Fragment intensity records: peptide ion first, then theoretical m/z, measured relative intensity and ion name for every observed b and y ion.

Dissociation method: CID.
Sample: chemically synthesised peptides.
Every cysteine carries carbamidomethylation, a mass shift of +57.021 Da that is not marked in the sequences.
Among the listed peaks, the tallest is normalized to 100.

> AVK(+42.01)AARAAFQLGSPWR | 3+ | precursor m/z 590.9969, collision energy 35
341.22|9%(b3)  355.72|3%(b7++)  358.20|1%(y6++)  391.24|9%(b8++)  412.26|2%(b4)  422.23|3%(y7++)  458.25|16%(y3)  464.77|14%(b9++)
483.29|1%(b5)  495.76|5%(y8++)  528.80|100%(b10++)  531.28|1%(y9++)  545.28|18%(y4)  585.34|5%(b11++)  602.30|61%(y5)  613.85|25%(b12++)
639.39|2%(b6)  644.85|3%(y11++)  657.37|12%(b13++)  680.37|6%(y12++)  710.43|2%(b7)  715.39|34%(y6)  781.47|13%(b8)  800.94|14%(y14++)
843.45|6%(y7)  928.54|8%(b9)  990.52|3%(y8)  1056.59|5%(b10)

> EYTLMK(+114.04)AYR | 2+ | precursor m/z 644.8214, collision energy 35
293.11|7%(b2)  338.18|59%(y2)  391.70|9%(y5++)  394.16|10%(b3)  409.22|80%(y3)  448.24|14%(y6++)  498.77|45%(y7++)  507.24|10%(b4)
580.30|9%(y8++)  638.29|1%(b5)  651.36|96%(y4)  782.40|100%(y5)  880.42|16%(b6)  895.48|37%(y6)  951.46|19%(b7)  996.53|39%(y7)
1114.52|18%(b8)

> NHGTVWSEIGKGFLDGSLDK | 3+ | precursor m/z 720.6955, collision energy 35
252.11|10%(b2)  262.14|2%(y2)  309.13|2%(b3)  375.22|2%(y3)  410.18|2%(b4)  447.73|1%(y8++)  456.20|1%(b8++)  462.26|2%(y4)
509.25|3%(b5)  519.28|24%(y5)  540.29|3%(y10++)  541.26|2%(b10++)  568.80|8%(y11++)  605.30|2%(b11++)  625.34|16%(y12++)  633.81|2%(b12++)
634.30|8%(y6)  689.86|5%(y13++)  695.33|8%(b6)  707.35|6%(b13++)  733.38|3%(y14++)  747.39|6%(y7)  763.89|1%(b14++)  782.36|2%(b7)
821.40|16%(b15++)  826.42|13%(y15++)  849.92|1%(b16++)  875.95|13%(y16++)  893.43|4%(b17++)  894.46|12%(y8)  911.40|9%(b8)  926.48|18%(y17++)
949.97|2%(b18++)  951.48|29%(y9)  954.99|100%(y18++)  1007.49|13%(b19++)  1023.52|1%(y19++)  1024.48|8%(b9)  1079.57|1%(y10)  1081.51|4%(b10)
1136.59|9%(y11)  1249.68|2%(y12)

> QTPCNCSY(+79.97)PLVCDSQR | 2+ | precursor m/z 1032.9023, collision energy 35
390.21|5%(y3)  487.74|1%(y8++)  505.24|4%(y4)  601.24|2%(b5)  665.27|42%(y5)  761.27|1%(b6)  764.34|11%(y6)  789.81|3%(y12++)
869.82|2%(y13++)  877.42|2%(y7)  918.35|83%(y14++)  968.87|13%(y15++)  974.47|100%(y8)  1091.33|5%(b8)  1188.39|1%(b9)  1217.50|8%(y9)
1304.53|10%(y10)  1400.54|4%(b11)  1464.56|4%(y11)  1578.61|2%(y12)  1675.60|1%(b13)  1890.69|1%(b15)